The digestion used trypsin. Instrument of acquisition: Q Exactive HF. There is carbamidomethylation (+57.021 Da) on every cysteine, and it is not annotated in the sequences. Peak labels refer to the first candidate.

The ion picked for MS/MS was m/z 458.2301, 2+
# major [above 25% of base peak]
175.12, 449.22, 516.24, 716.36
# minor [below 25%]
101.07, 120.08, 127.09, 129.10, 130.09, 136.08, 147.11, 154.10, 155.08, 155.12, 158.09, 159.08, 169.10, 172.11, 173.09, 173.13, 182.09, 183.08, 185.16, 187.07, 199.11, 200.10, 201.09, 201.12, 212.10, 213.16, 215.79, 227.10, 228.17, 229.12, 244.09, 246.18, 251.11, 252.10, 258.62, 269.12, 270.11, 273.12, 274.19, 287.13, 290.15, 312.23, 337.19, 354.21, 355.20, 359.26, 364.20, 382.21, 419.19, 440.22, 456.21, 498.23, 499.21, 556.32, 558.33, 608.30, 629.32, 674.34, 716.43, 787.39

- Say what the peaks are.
  101.07  a1
158.09  y1-NH3
159.08  internal AS
172.11  a2
173.13  internal SI-CO
175.12  y1
182.09  b2-H2O
183.08  b2-NH3
199.11  internal PE-CO
200.10  b2
201.12  internal SI
227.10  internal PE
258.62  y4²⁺
269.12  b3-H2O
270.11  b3-NH3
273.12  y2-NH3
287.13  b3
290.15  y2
382.21  b4-H2O
419.19  y3
449.22  prec-H2O²⁺
498.23  y4-H2O
499.21  y4-NH3
516.24  y4
608.30  b6-H2O
629.32  y5
716.36  y6
787.39  y7

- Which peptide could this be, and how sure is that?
  QASIPEN(+0.98)R, high, 99%